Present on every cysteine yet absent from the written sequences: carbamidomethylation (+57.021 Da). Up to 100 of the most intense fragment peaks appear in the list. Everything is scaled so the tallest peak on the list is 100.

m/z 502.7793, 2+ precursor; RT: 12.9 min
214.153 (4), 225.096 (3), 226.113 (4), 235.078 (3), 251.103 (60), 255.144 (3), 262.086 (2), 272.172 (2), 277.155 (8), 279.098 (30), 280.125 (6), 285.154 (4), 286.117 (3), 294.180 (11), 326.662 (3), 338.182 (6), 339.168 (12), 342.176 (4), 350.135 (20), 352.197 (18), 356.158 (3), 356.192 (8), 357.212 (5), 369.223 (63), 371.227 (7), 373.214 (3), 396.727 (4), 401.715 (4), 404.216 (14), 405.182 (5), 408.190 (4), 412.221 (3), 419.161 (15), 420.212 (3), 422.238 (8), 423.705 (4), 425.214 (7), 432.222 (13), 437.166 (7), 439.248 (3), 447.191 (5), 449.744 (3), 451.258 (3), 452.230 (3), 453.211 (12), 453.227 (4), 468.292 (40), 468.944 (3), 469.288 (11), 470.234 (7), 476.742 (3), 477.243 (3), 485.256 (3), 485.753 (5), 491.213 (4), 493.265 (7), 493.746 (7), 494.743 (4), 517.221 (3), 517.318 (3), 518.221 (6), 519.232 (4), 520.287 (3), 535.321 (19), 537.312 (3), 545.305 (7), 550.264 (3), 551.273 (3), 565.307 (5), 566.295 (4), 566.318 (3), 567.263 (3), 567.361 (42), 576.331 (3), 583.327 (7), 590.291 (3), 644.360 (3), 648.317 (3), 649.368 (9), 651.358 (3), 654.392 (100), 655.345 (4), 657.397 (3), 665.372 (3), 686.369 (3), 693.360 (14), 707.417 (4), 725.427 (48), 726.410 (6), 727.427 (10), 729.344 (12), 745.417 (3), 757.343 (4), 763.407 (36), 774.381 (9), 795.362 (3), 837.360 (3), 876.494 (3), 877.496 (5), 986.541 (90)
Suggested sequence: QINNLQFK
Reliability: confident, 99%
Formula: C45H73N13O13 | Precursor mass error: -1.0 ppm | Explained intensity: 17% | Protein's organism: Saccharomyces cerevisiae
Peak identities:
m/z 214.153: a(2)
m/z 277.155: y(2)-NH3
m/z 294.180: y(2)
m/z 338.182: b(3)-H2O
m/z 339.168: b(3)-NH3
m/z 356.192: b(3)
m/z 422.238: y(3)
m/z 452.230: b(4)-H2O
m/z 453.211: b(4)-NH3
m/z 470.234: b(4)
m/z 535.321: y(4)
m/z 565.307: b(5)-H2O
m/z 566.295: b(5)-NH3
m/z 583.327: b(5)
m/z 649.368: y(5)
m/z 693.360: b(6)-H2O
m/z 763.407: y(6)
m/z 876.494: y(7)

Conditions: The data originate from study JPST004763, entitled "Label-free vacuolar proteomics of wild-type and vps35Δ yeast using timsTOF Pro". Source organism: Saccharomyces cerevisiae. Sample details: strain: BY4741; material: isolated vacuoles; genotype: wild type; time: stationary phase. For digestion, trypsin was used. Instrument = timsTOF Pro.